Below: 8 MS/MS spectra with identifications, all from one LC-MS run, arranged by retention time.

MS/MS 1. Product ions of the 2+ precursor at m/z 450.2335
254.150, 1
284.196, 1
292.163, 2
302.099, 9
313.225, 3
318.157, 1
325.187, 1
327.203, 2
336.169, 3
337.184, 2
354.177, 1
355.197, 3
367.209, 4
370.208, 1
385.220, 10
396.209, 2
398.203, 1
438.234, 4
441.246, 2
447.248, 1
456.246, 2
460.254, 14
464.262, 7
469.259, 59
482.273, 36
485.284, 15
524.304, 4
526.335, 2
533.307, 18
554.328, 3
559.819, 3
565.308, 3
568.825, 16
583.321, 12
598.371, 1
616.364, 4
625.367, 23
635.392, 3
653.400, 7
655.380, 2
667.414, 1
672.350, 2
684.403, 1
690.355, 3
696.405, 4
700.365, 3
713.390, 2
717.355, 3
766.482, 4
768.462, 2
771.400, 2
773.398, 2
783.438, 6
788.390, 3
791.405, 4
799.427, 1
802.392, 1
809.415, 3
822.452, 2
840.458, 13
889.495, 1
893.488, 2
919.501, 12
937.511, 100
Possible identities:
#1 ADDLPAAAR (confidence 90%)
Mods: none; Matched intensity: 6%
Matched peaks: 302.099: b3 | 485.284: y5 | 598.371: y6 | 713.390: y7

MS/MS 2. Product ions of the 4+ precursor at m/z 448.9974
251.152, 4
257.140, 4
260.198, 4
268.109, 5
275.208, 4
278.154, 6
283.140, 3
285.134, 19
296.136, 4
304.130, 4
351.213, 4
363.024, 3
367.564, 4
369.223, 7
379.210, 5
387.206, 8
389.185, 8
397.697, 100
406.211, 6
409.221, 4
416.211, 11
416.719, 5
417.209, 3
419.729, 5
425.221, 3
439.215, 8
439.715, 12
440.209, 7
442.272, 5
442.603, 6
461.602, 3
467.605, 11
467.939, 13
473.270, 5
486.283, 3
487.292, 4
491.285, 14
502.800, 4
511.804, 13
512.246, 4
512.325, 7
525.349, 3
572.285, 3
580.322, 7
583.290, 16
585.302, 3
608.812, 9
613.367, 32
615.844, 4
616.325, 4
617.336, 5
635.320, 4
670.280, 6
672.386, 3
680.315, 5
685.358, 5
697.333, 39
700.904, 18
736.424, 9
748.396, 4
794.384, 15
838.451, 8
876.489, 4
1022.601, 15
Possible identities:
#1 GTYAGLAHPASIEHLKK (confidence 99%)
Mods: none; Matched intensity: 20%
Matched peaks: 275.208: y2 | 304.130: b3-H2O | 467.605: y13³⁺ | 467.939: y13³⁺+i | 491.285: y14³⁺ | 502.800: y9-H2O²⁺ | 511.804: y9²⁺ | 525.349: y4 | 615.844: y11²⁺ | 672.386: y12²⁺ | 700.904: y13²⁺ | 736.424: y14²⁺ | 1022.601: y9
Apparently also in the isolation window: TPNASFMK, 2+, precursor 448.22. Ions: 278.154: y2 | 425.221: y3 | 583.290: y5 | 697.333: y6 | 794.384: y7

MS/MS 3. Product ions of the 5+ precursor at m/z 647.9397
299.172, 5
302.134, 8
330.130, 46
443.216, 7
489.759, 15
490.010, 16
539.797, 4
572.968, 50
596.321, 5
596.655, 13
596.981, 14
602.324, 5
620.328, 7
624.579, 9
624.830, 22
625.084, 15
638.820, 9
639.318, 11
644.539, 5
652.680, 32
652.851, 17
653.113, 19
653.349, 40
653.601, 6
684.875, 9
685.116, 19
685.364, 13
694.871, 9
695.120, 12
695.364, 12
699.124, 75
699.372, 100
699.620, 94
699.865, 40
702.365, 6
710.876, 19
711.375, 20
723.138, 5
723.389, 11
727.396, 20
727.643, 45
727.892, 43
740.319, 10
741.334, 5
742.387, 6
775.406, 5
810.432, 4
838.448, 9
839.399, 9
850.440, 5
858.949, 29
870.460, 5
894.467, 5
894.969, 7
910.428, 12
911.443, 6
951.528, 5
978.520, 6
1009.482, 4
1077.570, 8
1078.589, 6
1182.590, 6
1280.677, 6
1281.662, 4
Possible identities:
#1 DDVLGQLNRPATPAAPAQPAGPRPNAAREER (confidence 90%)
Mods: none; Matched intensity: 30%
Matched peaks: 299.172: LGQ internal | 302.134: a3 | 330.130: b3 | 443.216: b4 | 572.968: y16³⁺ | 596.655: y17³⁺ | 620.328: y18³⁺ | 644.539: prec-NH3⁵⁺ | 652.680: y19³⁺ | 653.349: y12-H2O²⁺ | 702.365: y13-NH3²⁺ | 710.876: y13²⁺ | 711.375: y13²⁺+i | 742.387: y22³⁺ | 810.432: y15²⁺ | 850.440: y16-NH3²⁺ | 858.949: y16²⁺ | 894.467: y17²⁺ | 894.969: y17²⁺+i | 978.520: y19²⁺ | 1280.677: b12

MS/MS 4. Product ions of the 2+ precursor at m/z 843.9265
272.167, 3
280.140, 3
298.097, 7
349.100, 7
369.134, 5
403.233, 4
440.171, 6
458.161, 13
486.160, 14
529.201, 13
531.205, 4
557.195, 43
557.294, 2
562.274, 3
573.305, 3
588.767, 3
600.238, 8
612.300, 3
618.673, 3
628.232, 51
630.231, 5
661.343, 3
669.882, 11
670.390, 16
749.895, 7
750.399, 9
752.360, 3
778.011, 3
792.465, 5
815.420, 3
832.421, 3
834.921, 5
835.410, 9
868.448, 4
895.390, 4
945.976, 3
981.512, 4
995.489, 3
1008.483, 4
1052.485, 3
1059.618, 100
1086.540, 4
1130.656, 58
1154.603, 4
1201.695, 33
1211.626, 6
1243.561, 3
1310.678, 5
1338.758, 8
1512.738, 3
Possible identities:
#1 GMC[+57.0215]HAAPGIIYLLDR (confidence 99%)
Mods: carbamidomethylation on C3; Matched intensity: 82%
Matched peaks: 280.140: HAA internal | 298.097: C[+57.0215]H internal | 349.100: b3 | 369.134: C[+57.0215]HA internal | 403.233: y3 | 440.171: C[+57.0215]HAA internal | 486.160: b4 | 529.201: a5 | 557.195: b5 | 600.238: a6 | 628.232: b6 | 669.882: y12²⁺ | 670.390: y12²⁺+i | 749.895: y13²⁺ | 750.399: y13²⁺+i | 792.465: y6 | 815.420: y14²⁺ | 834.921: prec-H2O²⁺ | 835.410: prec-NH3²⁺ | 895.390: b9 | 1008.483: b10 | 1059.618: y9 | 1130.656: y10 | 1201.695: y11 | 1338.758: y12 | 1512.738: b14
Apparently also in the isolation window: SHGIELDNKEVVTELSSLGYDVK, 3+, precursor 844.76. Ions: 752.360: b7 | 868.448: y8 | 1211.626: y11 | 1310.678: y12

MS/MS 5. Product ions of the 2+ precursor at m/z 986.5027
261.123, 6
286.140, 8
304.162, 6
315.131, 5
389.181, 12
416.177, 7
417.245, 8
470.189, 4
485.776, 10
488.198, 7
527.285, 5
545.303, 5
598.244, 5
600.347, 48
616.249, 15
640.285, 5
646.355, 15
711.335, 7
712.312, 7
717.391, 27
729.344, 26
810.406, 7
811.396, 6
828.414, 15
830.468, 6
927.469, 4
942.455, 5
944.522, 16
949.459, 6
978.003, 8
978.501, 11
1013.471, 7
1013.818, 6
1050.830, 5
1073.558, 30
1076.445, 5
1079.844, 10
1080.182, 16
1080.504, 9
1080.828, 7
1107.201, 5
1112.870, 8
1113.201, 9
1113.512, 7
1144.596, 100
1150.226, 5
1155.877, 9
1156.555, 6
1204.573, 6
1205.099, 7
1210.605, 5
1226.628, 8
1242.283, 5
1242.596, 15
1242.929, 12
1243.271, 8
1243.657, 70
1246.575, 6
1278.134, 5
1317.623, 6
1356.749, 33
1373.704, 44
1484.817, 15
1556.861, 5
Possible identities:
#1 AETDAQLVAENIATQLER (confidence 99%)
Mods: none; Matched intensity: 59%
Matched peaks: 304.162: y2 | 315.131: DAQ internal | 416.177: TDAQ internal | 417.245: y3 | 470.189: b5-H2O | 488.198: b5 | 527.285: y4-H2O | 545.303: y4 | 598.244: b6-H2O | 616.249: b6 | 646.355: y5 | 711.335: b7-H2O | 712.312: b7-NH3 | 717.391: y6 | 729.344: b7 | 810.406: b8-H2O | 811.396: b8-NH3 | 828.414: b8 | 830.468: y7 | 942.455: y17-NH3²⁺ | 944.522: y8 | 978.003: prec-NH3²⁺ | 978.501: prec-NH3²⁺+i | 1073.558: y9 | 1144.596: y10 | 1226.628: y11-NH3 | 1243.657: y11 | 1356.749: y12 | 1484.817: y13

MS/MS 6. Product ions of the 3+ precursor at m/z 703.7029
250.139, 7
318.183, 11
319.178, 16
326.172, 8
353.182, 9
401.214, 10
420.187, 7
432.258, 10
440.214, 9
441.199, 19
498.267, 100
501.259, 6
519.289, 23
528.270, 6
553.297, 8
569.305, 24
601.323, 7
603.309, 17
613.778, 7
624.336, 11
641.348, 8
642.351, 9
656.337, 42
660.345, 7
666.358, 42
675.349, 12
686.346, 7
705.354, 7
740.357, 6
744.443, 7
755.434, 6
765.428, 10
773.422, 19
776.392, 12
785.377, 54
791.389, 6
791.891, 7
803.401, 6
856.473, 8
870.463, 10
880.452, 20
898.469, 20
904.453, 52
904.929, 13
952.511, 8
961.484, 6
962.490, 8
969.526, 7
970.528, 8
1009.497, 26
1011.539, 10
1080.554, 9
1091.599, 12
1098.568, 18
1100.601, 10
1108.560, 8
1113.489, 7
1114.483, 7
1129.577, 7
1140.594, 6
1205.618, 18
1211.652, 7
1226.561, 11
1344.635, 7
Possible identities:
#1 ELQSLALDVELLESAPPER (confidence 90%)
Mods: none; Matched intensity: 47%
Matched peaks: 353.182: b3-H2O | 401.214: y3 | 440.214: b4-H2O | 441.199: b4-NH3 | 498.267: y4 | 553.297: b5-H2O | 569.305: y5 | 624.336: b6-H2O | 642.351: b6 | 656.337: y6 | 755.434: b7 | 785.377: y7 | 870.463: b8 | 880.452: y8-H2O | 898.469: y8 | 952.511: b9-NH3 | 969.526: b9 | 970.528: b9+i | 1011.539: y9 | 1080.554: b10-H2O | 1098.568: b10 | 1140.594: y10 | 1211.652: b11

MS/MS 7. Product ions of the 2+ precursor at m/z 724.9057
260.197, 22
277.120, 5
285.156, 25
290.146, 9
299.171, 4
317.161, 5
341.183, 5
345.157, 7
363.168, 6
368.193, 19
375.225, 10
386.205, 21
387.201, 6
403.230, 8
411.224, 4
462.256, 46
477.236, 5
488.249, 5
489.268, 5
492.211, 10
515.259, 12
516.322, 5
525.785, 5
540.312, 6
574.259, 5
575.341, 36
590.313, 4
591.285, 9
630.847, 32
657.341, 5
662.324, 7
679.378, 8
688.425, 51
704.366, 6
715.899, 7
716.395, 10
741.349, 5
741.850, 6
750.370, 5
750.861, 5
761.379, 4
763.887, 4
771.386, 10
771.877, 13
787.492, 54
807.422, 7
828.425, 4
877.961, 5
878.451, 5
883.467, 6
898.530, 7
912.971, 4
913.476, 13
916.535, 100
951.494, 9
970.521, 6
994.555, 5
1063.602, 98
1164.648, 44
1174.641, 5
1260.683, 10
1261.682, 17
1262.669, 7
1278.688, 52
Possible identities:
#1 AVNTFEVIISDLK (confidence 99%)
Mods: none; Matched intensity: 76%
Matched peaks: 260.197: y2 | 277.120: FE internal | 285.156: b3 | 345.157: NTF-H2O internal | 363.168: NTF internal | 368.193: b4-H2O | 375.225: y3 | 386.205: b4 | 462.256: y4 | 477.236: TFEV internal | 489.268: FEVI internal | 492.211: NTFE internal | 515.259: b5-H2O | 575.341: y5 | 630.847: y11-H2O²⁺ | 688.425: y6 | 715.899: prec-H2O²⁺ | 716.395: prec-NH3²⁺ | 761.379: b7 | 787.492: y7 | 898.530: y8-H2O | 916.535: y8 | 970.521: b9-NH3 | 1063.602: y9 | 1164.648: y10 | 1260.683: y11-H2O | 1261.682: y11-NH3 | 1278.688: y11

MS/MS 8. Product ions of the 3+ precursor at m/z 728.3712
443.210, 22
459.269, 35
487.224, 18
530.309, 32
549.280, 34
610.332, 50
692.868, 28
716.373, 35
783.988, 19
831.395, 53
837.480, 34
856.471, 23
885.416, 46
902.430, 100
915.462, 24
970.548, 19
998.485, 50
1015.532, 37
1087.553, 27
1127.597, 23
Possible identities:
#1 LNEEAAADAIVALADDAAGQVR (confidence 90%)
Mods: none; Matched intensity: 58%
Matched peaks: 443.210: y9-NH3²⁺ | 459.269: y4 | 530.309: y5 | 716.373: y7 | 831.395: y8 | 885.416: y9-NH3 | 902.430: y9 | 998.485: b10 | 1015.532: y10

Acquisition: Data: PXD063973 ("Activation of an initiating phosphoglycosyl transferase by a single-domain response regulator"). The material is from Myxococcus xanthus DK 1622. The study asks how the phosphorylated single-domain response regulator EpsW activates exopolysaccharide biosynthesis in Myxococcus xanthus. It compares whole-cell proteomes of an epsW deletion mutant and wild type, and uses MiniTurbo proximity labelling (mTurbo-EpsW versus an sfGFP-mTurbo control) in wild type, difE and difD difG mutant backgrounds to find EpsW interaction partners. Sample details: strain: DK1622 background; material: cells. The proteins had been digested by trypsin. Acquired on Orbitrap Exploris 480 with HCD.